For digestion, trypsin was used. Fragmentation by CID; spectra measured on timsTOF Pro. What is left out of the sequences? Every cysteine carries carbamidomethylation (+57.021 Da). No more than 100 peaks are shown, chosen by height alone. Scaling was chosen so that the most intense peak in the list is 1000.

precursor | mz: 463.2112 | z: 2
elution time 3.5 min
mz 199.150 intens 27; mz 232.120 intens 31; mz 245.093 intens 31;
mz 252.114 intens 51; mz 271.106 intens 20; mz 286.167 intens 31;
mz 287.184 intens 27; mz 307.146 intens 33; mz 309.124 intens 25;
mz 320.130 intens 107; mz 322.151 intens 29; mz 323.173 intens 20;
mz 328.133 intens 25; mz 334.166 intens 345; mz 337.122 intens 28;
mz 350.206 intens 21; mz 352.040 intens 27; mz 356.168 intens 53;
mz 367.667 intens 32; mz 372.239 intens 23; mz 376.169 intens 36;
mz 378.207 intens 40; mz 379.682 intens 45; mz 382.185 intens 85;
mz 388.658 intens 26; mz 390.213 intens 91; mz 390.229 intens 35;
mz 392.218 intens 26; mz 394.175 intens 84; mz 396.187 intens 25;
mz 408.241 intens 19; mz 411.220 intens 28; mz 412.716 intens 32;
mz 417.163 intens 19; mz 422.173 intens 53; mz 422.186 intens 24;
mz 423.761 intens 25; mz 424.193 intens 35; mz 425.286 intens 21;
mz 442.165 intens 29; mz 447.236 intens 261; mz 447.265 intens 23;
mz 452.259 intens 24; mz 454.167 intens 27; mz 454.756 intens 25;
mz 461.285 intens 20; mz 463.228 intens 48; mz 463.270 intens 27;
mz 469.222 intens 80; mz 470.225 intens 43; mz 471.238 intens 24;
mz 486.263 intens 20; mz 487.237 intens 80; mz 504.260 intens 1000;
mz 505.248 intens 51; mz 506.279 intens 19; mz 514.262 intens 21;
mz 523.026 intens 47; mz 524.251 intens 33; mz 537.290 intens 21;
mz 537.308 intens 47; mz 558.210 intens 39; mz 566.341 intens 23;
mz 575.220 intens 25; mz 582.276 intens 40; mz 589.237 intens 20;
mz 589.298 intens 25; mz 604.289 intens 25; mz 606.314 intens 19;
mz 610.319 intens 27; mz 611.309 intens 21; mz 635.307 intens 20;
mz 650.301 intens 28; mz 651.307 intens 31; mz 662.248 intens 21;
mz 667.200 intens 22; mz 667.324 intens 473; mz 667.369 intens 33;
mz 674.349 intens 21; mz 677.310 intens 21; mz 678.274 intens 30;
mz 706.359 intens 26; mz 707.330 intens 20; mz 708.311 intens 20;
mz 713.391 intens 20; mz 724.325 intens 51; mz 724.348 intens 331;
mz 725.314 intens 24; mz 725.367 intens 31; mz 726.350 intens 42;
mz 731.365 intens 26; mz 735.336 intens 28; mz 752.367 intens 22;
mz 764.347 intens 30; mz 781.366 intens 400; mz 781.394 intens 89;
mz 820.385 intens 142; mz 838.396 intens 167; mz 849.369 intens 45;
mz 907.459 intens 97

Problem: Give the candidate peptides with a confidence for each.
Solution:
1) SGGGYGGSQR - 99%

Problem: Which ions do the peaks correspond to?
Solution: 334.166 (y6++), 382.185 (y8-H2O++), 390.213 (y3), 394.175 (a5), 422.173 (b5), 447.236 (y4), 487.237 (y5-NH3), 504.260 (y5), 650.301 (y6-NH3), 667.324 (y6), 707.330 (y7-NH3), 724.348 (y7), 764.347 (y8-NH3), 781.366 (y8), 820.385 (y9-H2O), 838.396 (y9)

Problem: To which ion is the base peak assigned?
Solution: What appears at m/z 504.260 is y5, namely the last 5 residues (GGSQR), charge 1+.